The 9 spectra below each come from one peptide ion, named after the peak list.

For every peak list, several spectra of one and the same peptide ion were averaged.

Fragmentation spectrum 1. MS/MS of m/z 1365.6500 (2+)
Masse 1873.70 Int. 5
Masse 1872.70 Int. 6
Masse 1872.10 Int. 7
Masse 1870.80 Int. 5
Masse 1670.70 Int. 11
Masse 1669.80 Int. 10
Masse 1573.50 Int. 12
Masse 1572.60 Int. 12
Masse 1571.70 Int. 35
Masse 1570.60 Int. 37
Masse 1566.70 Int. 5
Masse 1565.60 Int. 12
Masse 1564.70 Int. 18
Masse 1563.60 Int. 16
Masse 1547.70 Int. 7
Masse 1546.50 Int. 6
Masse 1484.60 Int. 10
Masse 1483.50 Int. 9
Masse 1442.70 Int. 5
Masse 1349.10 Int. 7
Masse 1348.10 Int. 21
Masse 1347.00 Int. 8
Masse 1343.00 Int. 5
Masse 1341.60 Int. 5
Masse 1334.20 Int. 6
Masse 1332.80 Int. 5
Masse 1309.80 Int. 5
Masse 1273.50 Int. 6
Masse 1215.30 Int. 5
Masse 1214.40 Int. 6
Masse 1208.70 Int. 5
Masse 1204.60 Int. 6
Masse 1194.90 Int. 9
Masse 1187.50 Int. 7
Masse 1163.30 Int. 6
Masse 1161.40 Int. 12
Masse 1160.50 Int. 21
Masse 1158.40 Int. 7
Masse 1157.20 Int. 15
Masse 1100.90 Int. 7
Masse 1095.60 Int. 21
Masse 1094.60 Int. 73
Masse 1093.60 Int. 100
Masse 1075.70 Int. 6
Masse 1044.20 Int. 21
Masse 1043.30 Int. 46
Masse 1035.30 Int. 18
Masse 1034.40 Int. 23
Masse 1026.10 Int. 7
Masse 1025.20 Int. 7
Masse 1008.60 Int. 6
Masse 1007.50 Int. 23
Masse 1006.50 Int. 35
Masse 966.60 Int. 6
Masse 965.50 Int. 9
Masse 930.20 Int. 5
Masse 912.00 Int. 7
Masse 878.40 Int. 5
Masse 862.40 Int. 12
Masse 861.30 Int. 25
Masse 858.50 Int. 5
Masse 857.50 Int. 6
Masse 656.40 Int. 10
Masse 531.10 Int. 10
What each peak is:
- y6, 656.40
- y9, 1006.50
- y10, 1093.60
- y11, 1208.70
- y12, 1309.80
- y15, 1570.60
- y16, 1669.80
- y20²⁺, 1043.30
- y22²⁺, 1157.20
- b4, 531.10
- b7, 861.30
- b10, 1160.50
- y10-H2O, 1075.70
- b8-H2O, 930.20
- b7 isotope, 862.40
- y9 isotope, 1007.50
- y10 isotope, 1094.60
- b10 isotope, 1161.40
- y15 isotope, 1571.70
- y16 isotope, 1670.70
Peptide candidates:
- (ac)-MEDIDQSSLVSSSTDSPPRPPPAFK - high
Calculated monoisotopic mass: 2729.2854 Da
Explained intensity: 56%

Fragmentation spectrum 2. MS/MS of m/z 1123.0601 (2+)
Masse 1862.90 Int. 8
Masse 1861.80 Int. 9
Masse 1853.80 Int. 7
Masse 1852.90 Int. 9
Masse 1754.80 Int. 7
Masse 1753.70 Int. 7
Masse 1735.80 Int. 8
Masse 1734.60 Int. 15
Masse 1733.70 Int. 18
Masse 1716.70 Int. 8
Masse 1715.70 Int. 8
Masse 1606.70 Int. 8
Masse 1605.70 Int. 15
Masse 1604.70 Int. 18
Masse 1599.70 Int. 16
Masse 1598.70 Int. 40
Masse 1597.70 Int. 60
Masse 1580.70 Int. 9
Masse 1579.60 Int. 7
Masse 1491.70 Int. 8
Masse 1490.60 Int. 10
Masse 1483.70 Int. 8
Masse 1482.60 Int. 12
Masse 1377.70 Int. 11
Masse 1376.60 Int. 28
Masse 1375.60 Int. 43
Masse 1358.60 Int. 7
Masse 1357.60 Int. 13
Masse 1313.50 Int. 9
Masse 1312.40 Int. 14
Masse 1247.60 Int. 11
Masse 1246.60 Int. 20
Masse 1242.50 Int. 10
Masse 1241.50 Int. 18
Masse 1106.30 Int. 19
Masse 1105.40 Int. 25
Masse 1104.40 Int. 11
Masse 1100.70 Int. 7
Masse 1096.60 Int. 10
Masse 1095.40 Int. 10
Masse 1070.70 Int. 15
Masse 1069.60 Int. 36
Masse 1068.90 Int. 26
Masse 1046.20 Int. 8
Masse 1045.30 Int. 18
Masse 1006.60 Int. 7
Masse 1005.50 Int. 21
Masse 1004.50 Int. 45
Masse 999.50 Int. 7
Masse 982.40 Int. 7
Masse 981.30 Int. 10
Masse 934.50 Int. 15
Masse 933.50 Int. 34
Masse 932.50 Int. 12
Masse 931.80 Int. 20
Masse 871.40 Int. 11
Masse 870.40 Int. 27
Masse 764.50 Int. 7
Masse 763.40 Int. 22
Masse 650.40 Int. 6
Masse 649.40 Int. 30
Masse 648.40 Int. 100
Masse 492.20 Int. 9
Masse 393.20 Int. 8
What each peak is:
- y3, 393.20
- y4, 492.20
- y6, 648.40
- y7, 763.40
- y9, 933.50
- y10, 1004.50
- y12, 1246.60
- y13, 1375.60
- y14, 1490.60
- y15, 1604.70
- y16, 1733.70
- y17, 1861.80
- y20²⁺, 1045.30
- b9, 870.40
- b10, 999.50
- b12, 1241.50
- b15, 1482.60
- b16, 1597.70
- b18, 1753.70
- b19, 1852.90
- y13-H2O, 1357.60
- y16-H2O, 1715.70
- b11-NH3, 1095.40
- b16-H2O, 1579.60
- b16-NH3, 1580.70
- b10-H2O or y18²⁺, 981.30
- y6 isotope, 649.40
- y7 isotope, 764.50
- b9 isotope, 871.40
- y9 isotope, 934.50
- y10 isotope, 1005.50
- b12 isotope, 1242.50
- y12 isotope, 1247.60
- y13 isotope, 1376.60
- b15 isotope, 1483.70
- y14 isotope, 1491.70
- b16 isotope, 1598.70
- y15 isotope, 1605.70
- y16 isotope, 1734.60
- b18 isotope, 1754.80
- b19 isotope, 1853.80
- y17 isotope, 1862.90
Peptide candidates:
- GVGAVKENDEIEAGIDGVVSMR - high
Calculated monoisotopic mass: 2244.1056 Da
Explained intensity: 73%

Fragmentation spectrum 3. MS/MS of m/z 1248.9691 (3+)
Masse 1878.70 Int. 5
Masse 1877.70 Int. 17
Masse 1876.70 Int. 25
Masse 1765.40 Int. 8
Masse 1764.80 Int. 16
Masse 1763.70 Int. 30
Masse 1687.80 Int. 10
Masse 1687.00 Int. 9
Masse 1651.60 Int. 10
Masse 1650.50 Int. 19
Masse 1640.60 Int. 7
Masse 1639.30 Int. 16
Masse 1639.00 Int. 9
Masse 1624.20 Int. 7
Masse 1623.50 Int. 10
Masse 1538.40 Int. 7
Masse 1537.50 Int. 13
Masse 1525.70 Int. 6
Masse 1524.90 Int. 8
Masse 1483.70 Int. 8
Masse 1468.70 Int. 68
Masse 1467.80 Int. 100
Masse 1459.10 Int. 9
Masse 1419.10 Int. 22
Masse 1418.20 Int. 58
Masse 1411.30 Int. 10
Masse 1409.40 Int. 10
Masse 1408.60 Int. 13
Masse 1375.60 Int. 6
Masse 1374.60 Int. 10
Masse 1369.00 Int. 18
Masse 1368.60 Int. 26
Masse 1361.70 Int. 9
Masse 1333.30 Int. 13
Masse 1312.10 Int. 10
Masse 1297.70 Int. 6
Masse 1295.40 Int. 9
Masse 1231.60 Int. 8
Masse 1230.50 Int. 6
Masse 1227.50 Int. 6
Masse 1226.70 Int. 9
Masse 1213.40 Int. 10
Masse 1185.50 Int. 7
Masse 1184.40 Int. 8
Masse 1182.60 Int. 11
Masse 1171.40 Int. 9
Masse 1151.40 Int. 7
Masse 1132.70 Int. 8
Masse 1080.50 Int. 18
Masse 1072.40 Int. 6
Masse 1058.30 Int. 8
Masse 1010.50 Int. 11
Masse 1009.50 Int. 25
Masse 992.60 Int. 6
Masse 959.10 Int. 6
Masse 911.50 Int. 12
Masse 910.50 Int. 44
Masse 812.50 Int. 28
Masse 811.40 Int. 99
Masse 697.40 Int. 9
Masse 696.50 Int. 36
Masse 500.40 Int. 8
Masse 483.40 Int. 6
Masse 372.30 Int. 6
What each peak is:
- y3, 372.30
- y4, 500.40
- y6, 696.50
- y7, 811.40
- y8, 910.50
- y9, 1009.50
- y11, 1151.40
- y13, 1408.60
- y29²⁺, 1639.30
- b12, 1374.60
- b13, 1537.50
- b15, 1763.70
- b16, 1876.70
- b22²⁺, 1297.70
- b24²⁺, 1368.60
- b25²⁺, 1418.20
- b26²⁺, 1467.80
- b29²⁺, 1623.50
- y9-NH3, 992.60
- y10 or b10, 1080.50
- y23²⁺ or b23²⁺, 1333.30
- y6 isotope, 697.40
- y7 isotope, 812.50
- y8 isotope, 911.50
- y9 isotope, 1010.50
- b12 isotope, 1375.60
- y13 isotope, 1409.40
- b13 isotope, 1538.40
- b15 isotope, 1764.80
- b16 isotope, 1877.70
Peptide candidates:
- IELLPALTDNYMYLIIDEDTQEAAVVDPVQPQK - high
Calculated monoisotopic mass: 3743.8856 Da
Explained intensity: 65%

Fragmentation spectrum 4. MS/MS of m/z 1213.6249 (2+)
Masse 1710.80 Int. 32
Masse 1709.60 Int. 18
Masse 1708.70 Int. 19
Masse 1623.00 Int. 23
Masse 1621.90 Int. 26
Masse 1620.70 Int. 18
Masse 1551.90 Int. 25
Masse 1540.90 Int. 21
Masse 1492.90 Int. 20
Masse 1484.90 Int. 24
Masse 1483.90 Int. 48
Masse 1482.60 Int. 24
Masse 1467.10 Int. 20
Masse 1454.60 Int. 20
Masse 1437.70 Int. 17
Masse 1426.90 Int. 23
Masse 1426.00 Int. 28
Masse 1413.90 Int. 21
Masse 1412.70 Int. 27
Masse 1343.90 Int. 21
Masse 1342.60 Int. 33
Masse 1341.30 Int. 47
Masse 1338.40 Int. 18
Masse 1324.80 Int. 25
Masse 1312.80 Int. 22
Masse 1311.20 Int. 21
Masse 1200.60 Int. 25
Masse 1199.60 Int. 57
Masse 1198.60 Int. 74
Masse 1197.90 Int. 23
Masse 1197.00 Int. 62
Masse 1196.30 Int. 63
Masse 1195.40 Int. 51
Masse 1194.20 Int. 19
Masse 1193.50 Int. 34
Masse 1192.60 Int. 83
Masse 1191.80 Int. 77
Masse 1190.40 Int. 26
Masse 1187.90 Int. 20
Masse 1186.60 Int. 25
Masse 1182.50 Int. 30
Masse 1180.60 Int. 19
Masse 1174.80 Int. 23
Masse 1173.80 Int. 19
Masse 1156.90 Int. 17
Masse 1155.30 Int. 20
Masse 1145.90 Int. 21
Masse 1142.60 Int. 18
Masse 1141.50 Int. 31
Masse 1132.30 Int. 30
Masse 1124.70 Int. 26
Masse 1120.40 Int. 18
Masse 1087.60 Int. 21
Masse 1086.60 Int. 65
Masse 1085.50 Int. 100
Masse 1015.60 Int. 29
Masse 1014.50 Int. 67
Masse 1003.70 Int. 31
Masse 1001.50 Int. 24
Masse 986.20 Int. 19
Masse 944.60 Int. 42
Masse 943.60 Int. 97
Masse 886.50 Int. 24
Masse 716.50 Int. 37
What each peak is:
- y6, 716.50
- y8, 886.50
- y9, 943.60
- y10, 1014.50
- y11, 1085.50
- y12, 1198.60
- y16, 1621.90
- y17, 1708.70
- y19²⁺, 986.20
- b10, 1001.50
- b14, 1412.70
- b15, 1483.90
- b16, 1540.90
- b18, 1710.80
- b13-NH3, 1324.80
- y9 isotope, 944.60
- y10 isotope, 1015.60
- y11 isotope, 1086.60
- y12 isotope, 1199.60
- b15 isotope, 1484.90
- y16 isotope, 1623.00
- y17 isotope, 1709.60
Peptide candidates:
- GVVAEFDSPVNLIAAGGIFYGMAK - fairly high
Calculated monoisotopic mass: 2425.2352 Da
Explained intensity: 43%

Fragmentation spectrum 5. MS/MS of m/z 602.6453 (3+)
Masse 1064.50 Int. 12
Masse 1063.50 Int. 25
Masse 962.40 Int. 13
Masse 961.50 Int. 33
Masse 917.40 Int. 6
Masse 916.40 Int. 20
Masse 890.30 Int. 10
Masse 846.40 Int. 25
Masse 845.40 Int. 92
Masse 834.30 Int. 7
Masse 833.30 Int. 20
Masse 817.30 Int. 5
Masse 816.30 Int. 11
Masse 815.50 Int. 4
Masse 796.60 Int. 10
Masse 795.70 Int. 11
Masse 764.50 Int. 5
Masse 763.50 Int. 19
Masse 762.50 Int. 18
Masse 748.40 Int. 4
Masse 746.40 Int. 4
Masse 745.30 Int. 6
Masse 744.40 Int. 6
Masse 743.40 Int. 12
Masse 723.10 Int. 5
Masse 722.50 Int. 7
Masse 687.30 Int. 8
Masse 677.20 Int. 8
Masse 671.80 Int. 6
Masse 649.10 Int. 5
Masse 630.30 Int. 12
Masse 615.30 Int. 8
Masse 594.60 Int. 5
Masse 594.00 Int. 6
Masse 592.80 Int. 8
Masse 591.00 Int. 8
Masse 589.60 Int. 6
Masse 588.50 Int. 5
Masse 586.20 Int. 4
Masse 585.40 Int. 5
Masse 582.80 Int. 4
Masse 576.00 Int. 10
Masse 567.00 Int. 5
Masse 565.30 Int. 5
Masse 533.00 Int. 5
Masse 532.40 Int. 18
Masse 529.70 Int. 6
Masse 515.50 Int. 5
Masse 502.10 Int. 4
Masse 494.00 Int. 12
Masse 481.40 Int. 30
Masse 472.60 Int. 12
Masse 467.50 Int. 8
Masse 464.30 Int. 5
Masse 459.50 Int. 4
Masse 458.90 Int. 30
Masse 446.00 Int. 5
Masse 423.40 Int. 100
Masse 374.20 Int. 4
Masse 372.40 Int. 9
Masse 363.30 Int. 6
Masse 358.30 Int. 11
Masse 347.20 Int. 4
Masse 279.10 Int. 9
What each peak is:
- y4, 464.30
- y7, 748.40
- y8, 845.40
- y8²⁺, 423.40
- y9, 916.40
- y9²⁺, 458.90
- y10, 1063.50
- y10²⁺, 532.40
- b6, 630.30
- b7, 743.40
- b7²⁺, 372.40
- b8, 890.30
- b9, 961.50
- b9²⁺, 481.40
- b10²⁺, 529.70
- b11²⁺, 565.30
- b13²⁺, 671.80
- b14²⁺, 722.50
- b7 isotope, 744.40
- y8 isotope, 846.40
- y9 isotope, 917.40
- b9 isotope, 962.40
- y10 isotope, 1064.50
Peptide candidates:
- KLGGNC(cam)IFAPANVTSEK - high
Calculated monoisotopic mass: 1804.9142 Da
Explained intensity: 61%

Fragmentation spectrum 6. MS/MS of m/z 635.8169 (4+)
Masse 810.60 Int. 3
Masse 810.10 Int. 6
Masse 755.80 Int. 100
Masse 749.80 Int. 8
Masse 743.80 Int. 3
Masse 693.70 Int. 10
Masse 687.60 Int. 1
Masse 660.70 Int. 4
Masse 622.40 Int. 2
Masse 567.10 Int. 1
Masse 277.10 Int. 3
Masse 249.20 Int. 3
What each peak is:
- y17³⁺, 660.70
- y18³⁺, 693.70
- y20³⁺, 810.10
- b2, 277.10
- a2, 249.20
- y19³⁺ or b12-H2O²⁺, 755.80
Peptide candidates:
- LYWVDAFFDKIEHSTLDGLDR - fairly high
Calculated monoisotopic mass: 2539.2383 Da
Explained intensity: 88%

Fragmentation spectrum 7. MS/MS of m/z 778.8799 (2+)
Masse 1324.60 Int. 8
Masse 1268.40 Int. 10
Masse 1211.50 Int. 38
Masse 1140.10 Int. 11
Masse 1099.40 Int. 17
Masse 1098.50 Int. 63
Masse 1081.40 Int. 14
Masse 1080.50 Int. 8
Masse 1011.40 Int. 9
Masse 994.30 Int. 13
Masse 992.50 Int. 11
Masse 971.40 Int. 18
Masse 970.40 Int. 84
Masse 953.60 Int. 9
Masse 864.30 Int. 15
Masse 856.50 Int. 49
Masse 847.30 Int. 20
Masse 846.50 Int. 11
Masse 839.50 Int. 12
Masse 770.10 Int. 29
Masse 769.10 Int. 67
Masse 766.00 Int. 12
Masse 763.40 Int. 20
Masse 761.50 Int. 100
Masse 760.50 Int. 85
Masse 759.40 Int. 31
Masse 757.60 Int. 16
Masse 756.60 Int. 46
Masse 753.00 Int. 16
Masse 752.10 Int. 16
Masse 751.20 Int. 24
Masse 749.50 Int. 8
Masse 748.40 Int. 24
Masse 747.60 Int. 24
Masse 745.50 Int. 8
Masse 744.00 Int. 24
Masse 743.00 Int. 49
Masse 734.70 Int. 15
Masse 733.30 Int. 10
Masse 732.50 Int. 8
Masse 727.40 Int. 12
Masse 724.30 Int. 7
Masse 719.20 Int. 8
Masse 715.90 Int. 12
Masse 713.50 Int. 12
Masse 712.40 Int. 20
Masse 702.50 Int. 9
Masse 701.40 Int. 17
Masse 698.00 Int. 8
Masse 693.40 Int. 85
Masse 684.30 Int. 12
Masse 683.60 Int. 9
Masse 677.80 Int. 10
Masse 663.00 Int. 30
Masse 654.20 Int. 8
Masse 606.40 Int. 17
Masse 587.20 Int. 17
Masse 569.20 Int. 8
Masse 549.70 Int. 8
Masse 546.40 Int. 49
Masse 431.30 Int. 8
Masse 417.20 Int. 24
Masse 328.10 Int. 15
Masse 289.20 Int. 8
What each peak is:
- y2, 289.20
- y3, 417.20
- y4, 546.40
- y5, 693.40
- y6, 856.50
- y7, 970.40
- y8, 1098.50
- y8²⁺, 549.70
- y9, 1211.50
- y9²⁺, 606.40
- y10, 1324.60
- y10²⁺, 663.00
- b5, 587.20
- b6, 701.40
- b7, 864.30
- b8, 1011.40
- y8-H2O, 1080.50
- y8-NH3, 1081.40
- b3-H2O, 328.10
- b5-H2O, 569.20
- b6-NH3, 684.30
- b7-H2O, 846.50
- a4, 431.30
- b6 isotope, 702.50
- y7 isotope, 971.40
- y8 isotope, 1099.40
Peptide candidates:
- MTILQNYFEQNR - high
Calculated monoisotopic mass: 1555.7453 Da
Explained intensity: 44%

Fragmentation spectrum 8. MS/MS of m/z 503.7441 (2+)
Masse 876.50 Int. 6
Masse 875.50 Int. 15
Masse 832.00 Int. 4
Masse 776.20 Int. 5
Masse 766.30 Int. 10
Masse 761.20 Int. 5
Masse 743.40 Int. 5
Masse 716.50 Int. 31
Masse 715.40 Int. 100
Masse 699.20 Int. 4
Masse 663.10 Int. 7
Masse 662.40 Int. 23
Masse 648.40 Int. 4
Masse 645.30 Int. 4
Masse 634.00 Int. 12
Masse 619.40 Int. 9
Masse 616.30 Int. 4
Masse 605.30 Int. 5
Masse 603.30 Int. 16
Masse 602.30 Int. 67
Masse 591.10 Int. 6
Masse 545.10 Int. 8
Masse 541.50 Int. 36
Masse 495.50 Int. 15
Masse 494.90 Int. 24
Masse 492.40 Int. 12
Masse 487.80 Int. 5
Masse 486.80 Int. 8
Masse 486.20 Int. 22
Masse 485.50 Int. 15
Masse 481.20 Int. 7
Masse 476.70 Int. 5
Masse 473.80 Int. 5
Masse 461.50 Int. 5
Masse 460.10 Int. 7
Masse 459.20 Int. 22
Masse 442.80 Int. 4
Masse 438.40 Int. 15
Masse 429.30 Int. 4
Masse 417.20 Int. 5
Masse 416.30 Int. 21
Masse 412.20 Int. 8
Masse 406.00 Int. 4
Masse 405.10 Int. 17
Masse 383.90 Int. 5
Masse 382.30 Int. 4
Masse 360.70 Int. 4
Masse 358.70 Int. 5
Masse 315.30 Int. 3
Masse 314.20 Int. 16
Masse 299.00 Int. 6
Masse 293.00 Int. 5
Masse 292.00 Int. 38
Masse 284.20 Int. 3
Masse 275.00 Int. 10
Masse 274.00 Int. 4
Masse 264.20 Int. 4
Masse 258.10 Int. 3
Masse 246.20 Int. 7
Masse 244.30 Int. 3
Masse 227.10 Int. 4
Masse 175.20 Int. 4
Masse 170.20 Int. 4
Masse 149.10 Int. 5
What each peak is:
- y1, 175.20
- y2, 246.20
- y4, 416.30
- y6, 602.30
- y7, 715.40
- y8, 875.50
- y8²⁺, 438.40
- b2, 292.00
- b3, 405.10
- b5, 591.10
- b6, 648.40
- b7, 761.20
- b2-H2O, 274.00
- b7-H2O, 743.40
- parent-H2O²⁺, 494.90
- b3 isotope, 406.00
- y4 isotope, 417.20
- y6 isotope, 603.30
- y7 isotope, 716.50
- y8 isotope, 876.50
Peptide candidates:
- MC(cam)LGEGIAR - high
Calculated monoisotopic mass: 1005.4736 Da
Explained intensity: 52%

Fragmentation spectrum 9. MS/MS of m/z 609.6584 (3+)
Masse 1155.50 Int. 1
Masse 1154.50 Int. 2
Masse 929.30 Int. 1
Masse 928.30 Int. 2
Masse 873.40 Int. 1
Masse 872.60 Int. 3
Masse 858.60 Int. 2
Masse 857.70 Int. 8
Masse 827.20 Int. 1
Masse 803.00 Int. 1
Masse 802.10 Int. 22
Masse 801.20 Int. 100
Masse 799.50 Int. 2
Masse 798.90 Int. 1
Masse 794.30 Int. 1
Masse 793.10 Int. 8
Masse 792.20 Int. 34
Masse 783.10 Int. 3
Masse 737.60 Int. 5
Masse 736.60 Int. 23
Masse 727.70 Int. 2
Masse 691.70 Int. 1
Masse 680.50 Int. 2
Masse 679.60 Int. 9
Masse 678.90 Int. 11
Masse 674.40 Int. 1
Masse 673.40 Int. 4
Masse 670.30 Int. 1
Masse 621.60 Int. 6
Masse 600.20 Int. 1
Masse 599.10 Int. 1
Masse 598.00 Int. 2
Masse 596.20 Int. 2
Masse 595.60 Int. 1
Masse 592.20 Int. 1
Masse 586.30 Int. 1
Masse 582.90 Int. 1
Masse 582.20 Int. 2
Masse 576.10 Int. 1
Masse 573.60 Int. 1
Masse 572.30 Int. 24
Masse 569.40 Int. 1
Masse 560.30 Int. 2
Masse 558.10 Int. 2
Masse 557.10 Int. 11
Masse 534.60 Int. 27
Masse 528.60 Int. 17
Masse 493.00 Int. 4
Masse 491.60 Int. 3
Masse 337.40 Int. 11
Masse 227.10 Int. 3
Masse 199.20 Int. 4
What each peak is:
- y6, 673.40
- y6²⁺, 337.40
- y9²⁺, 493.00
- y10²⁺, 557.10
- y11²⁺, 621.60
- y12²⁺, 678.90
- y13²⁺, 736.60
- y13³⁺, 491.60
- y14²⁺, 801.20
- y14³⁺, 534.60
- y15²⁺, 857.70
- y15³⁺, 572.30
- b2, 227.10
- y14-H2O²⁺, 792.20
- a2, 199.20
- y14-H2O³⁺ or y14-NH3³⁺, 528.60
- y6 isotope, 674.40
Peptide candidates:
- IIEDDEKPVDLTAGRR - high
Calculated monoisotopic mass: 1825.9534 Da
Explained intensity: 76%

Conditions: The biological source of the sample is Rattus norvegicus. Dissociation method: CID. Low-resolution MS/MS; allow 0.5 m/z on fragment masses.